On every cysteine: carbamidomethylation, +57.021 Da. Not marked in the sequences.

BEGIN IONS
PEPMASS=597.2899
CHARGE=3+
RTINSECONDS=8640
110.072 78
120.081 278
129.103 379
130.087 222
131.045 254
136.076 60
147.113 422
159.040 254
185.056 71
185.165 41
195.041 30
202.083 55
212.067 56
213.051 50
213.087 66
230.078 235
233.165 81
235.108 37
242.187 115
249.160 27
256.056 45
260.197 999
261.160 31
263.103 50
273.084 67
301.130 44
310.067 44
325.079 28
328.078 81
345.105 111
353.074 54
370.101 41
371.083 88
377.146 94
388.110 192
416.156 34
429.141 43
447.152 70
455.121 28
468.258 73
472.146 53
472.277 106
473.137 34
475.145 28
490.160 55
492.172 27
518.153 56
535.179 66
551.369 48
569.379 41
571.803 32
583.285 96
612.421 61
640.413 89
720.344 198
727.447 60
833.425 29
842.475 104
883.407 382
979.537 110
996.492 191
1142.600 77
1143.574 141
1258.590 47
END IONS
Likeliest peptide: (+43.01)-DNDFIYHDRVPDLK, 0.99
PTMs: carbamylation on the N-terminus; Elemental formula: C79H116N22O26; Share of listed intensity explained: 69%; Bonds covered: 11 of 13; Protein: Programmed cell death 6-interacting protein (PDCD6IP, Q8WUM4); Residues: 314-327; Protein's organism: Homo sapiens; Measured neutral mass: 1788.848 Da
Fragment assignments: 260.197 -> y2; 147.113 -> y1; 129.103 -> y1-H2O; 120.081 -> imm. F; 131.045 -> a1; 159.040 -> b1; 230.078 -> internal-ND; 130.087 -> y1-NH3; 388.110 -> b3; 242.187 -> y2-H2O; 979.537 -> y8; 472.277 -> y4; 842.475 -> y7; 377.146 -> internal-NDF; 371.083 -> b3-NH3; 233.165 -> internal-FI-CO; 110.072 -> imm. H; 1142.600 -> y9; 468.258 -> y11+++; 273.084 -> b2; 213.087 -> internal-PD; 535.179 -> b4; 136.076 -> imm. Y; 727.447 -> y6; 518.153 -> b4-NH3; 202.083 -> internal-ND-CO; 263.103 -> internal-DF; 256.056 -> b2-NH3; 301.130 -> internal-YH; 370.101 -> b3-H2O; 235.108 -> internal-DF-CO; 416.156 -> internal-YHD; 571.803 -> y9++; 261.160 -> internal-FI

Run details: The sample material stems from Homo sapiens. Conditions of this sample: strain: HEK293T; material: cells; method: Q Exactive, data-dependent MS/MS. Enzyme used for proteolysis: trypsin. Tandem mass spectra were obtained by HCD.